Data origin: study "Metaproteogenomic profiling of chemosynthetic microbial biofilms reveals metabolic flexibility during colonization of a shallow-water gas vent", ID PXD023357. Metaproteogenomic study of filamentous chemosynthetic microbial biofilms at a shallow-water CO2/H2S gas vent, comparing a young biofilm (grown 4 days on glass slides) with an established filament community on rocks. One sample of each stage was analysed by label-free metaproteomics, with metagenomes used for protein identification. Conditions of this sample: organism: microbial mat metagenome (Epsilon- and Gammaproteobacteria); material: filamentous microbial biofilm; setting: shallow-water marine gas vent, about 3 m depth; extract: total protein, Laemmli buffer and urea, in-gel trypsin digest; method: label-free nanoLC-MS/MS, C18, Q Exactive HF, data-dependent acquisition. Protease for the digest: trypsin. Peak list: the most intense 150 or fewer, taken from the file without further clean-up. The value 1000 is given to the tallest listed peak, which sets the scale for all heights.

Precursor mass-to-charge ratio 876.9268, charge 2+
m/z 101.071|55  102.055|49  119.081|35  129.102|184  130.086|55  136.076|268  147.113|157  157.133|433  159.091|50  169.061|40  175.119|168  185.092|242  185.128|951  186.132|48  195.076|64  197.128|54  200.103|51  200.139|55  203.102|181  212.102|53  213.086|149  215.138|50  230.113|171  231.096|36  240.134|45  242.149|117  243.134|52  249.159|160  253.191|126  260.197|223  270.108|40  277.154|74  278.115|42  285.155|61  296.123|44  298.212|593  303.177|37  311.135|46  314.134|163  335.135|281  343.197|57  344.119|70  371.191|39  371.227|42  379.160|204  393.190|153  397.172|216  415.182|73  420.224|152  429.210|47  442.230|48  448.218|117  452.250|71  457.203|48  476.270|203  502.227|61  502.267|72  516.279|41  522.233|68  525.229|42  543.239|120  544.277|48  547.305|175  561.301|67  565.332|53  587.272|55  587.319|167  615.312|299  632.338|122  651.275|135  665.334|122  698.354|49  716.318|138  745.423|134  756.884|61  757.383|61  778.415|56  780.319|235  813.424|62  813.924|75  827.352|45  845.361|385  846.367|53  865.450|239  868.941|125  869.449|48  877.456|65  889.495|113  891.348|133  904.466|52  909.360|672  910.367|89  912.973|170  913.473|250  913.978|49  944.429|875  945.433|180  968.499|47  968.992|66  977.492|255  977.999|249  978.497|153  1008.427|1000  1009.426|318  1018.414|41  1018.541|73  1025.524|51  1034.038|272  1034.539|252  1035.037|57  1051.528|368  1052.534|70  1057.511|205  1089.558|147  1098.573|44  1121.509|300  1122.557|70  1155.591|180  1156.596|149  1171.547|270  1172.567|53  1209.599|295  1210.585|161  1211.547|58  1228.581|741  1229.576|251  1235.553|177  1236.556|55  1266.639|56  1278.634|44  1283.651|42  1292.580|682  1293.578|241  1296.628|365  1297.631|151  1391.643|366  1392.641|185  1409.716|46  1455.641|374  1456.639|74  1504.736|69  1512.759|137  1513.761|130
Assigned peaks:
175.119,y1
393.190,y3
522.233,y4
651.275,y5
780.319,y6
909.360,y7
1008.427,y8
1121.509,y9
1235.553,y10
1292.580,y11
1455.641,y12
185.128,b2
298.212,b3
632.338,b6
745.423,b7
716.318,y6-CH4SO
845.361,y7-CH4SO
891.348,y7-H2O
944.429,y8-CH4SO
1057.511,y9-CH4SO
1228.581,y11-CH4SO
1391.643,y12-CH4SO
615.312,b6-NH3
157.133,a2
285.155,internal-GNI
335.135,internal-YGN
448.218,internal-LYGN
102.055,E immonium
136.076,Y immonium
186.132,b2 iso1
846.367,y7-CH4SO iso1
910.367,y7 iso1
945.433,y8-CH4SO iso1
1009.426,y8 iso1
1229.576,y11-CH4SO iso1
1236.556,y10 iso1
1293.578,y11 iso1
1392.641,y12-CH4SO iso1
1456.639,y12 iso1
Sequences that fit:
#1 ALLYGNIVEEEEAM(+15.99)R	0.99
Modifications: oxidation on M14
Cleavages seen: 12 of 14
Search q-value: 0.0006
Neutral mass: 1751.839 Da
Residues whose order the peaks leave open: A1-L2, A13-M14